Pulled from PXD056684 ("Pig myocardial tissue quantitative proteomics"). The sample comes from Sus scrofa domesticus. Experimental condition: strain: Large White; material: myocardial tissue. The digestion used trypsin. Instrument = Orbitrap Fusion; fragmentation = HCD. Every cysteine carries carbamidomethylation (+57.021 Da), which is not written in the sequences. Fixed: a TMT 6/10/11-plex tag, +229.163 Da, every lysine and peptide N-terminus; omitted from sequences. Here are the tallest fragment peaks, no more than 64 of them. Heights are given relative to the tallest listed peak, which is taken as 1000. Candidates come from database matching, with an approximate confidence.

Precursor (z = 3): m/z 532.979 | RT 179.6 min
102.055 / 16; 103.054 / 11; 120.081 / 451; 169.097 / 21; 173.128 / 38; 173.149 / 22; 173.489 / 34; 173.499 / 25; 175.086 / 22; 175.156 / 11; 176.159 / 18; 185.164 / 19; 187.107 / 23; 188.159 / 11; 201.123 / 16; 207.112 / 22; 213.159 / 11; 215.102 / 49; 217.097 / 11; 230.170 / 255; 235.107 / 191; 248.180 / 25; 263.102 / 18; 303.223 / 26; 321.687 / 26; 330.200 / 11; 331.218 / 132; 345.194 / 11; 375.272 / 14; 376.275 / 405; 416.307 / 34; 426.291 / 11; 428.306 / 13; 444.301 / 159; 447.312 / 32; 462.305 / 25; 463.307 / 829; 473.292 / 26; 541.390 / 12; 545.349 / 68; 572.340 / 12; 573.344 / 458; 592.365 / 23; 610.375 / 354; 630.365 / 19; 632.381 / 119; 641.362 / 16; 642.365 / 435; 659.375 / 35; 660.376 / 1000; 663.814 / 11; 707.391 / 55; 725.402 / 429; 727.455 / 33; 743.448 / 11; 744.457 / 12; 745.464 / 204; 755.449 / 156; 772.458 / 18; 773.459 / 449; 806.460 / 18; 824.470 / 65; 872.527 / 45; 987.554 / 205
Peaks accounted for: [(376.275, "y1 +K"), (463.307, "y2 +S"), (610.375, "y3 +F"), (725.402, "y4 +D"), (824.470, "y5 +V"), (331.218, "b1 +T"), (444.301, "b2 +L"), (573.344, "b3 +E"), (660.376, "b4 +S"), (773.459, "b5 +L"), (872.527, "b6 +V"), (987.554, "b7 +D"), (592.365, "y3-H2O"), (707.391, "y4-H2O"), (806.460, "y5-H2O"), (426.291, "b2-H2O"), (642.365, "b4-H2O"), (755.449, "b5-H2O"), (303.223, "a1"), (416.307, "a2"), (545.349, "a3"), (632.381, "a4"), (745.464, "a5"), (173.128, "SL-CO internal"), (185.164, "LV-CO internal"), (187.107, "VD-CO internal"), (201.123, "SL internal"), (207.112, "FS-CO internal"), (213.159, "LV internal"), (215.102, "VD internal"), (217.097, "FS-H2O internal"), (235.107, "FS internal"), (263.102, "DF internal"), (102.055, "E immonium"), (120.081, "F immonium"), (230.170, "whole tag")]
Suggested sequence: TLESLVDFSK [99%]
PTMs: only the fixed ones; Molecular formula: C67[13C]8H123N13[15N]2O22; Calculated monoisotopic mass: 1595.9176 Da; Explained intensity: 93%; Bonds covered: 9 of 9; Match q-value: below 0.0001; Organism: Sus scrofa; Measured neutral mass: 1595.915 Da; Order not fixed by the main ion series: none